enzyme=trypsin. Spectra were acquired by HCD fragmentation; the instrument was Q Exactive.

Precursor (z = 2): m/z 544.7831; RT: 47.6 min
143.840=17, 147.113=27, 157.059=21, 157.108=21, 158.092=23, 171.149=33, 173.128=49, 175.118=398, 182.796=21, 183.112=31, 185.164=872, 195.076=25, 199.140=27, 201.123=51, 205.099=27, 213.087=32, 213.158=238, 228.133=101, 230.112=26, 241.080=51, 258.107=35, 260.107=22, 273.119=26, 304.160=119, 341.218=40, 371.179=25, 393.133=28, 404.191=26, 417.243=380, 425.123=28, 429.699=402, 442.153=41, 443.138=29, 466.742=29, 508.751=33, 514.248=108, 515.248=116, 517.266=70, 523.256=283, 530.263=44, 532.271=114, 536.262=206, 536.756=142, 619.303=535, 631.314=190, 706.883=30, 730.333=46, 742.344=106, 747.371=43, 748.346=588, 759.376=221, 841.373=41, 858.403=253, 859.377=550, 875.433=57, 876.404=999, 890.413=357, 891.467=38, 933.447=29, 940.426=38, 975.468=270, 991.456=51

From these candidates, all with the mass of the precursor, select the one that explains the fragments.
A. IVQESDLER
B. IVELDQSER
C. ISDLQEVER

A, IVQESDLER.

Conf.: very strong
Labelled peaks: y1-H2O (157.11); y1-NH3 (158.09); y1 (175.12); a2 (185.16); b2 (213.16); int VQ (228.13); int QE-CO (230.11); int QE (258.11); y2 (304.16); b3 (341.22); y3 (417.24); y7-H2O 2+ (429.70); y4-NH3 (515.25); y4 (532.27); y5 (619.30); y6-H2O (730.33); y6 (748.35); y7-NH3 (859.38); y7 (876.40); y8 (975.47)